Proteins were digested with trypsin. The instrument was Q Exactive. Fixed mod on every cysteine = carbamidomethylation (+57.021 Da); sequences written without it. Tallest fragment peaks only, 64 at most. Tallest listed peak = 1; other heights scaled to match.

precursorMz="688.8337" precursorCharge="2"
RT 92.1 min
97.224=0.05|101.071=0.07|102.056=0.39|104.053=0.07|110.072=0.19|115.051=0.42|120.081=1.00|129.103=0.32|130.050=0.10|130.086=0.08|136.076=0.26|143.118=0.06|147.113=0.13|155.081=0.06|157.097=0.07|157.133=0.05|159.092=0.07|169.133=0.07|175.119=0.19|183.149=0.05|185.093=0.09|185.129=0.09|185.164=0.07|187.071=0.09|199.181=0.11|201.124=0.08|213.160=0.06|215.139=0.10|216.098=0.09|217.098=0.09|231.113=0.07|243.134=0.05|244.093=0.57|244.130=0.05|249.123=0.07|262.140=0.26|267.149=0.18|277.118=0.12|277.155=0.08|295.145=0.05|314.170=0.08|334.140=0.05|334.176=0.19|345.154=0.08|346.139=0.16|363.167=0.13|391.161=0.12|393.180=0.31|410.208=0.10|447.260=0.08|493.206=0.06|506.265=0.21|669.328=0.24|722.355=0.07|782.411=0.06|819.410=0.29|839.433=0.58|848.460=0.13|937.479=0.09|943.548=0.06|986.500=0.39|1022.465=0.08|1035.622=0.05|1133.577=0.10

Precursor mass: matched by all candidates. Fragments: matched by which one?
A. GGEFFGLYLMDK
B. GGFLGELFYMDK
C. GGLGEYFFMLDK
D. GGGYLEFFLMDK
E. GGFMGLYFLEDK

It's A: GGEFFGLYLMDK. Matched fragment ions of the b and y series: 12 for A, 4 for B, 4 for C, 5 for D and 4 for E.

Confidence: 0.99
Identified fragments: 102.056 Imm-E, 104.053 Imm-M, 115.051 b2, 120.081 Imm-F, 129.103 y1-H2O, 130.086 y1-NH3, 136.076 Imm-Y, 147.113 y1, 187.071 int(GE), 216.098 a3, 244.093 b3, 244.130 y2-H2O, 249.123 int(EF-CO), 262.140 y2, 267.149 int(FF-CO), 277.118 int(EF), 277.155 int(LY), 295.145 int(FF), 334.140 int(GEF), 334.176 int(GLY), 363.167 a4, 391.161 b4, 393.180 y3, 447.260 int(GLYL), 506.265 y4, 669.328 y5, 782.411 y6, 839.433 y7, 986.500 y8, 1133.577 y9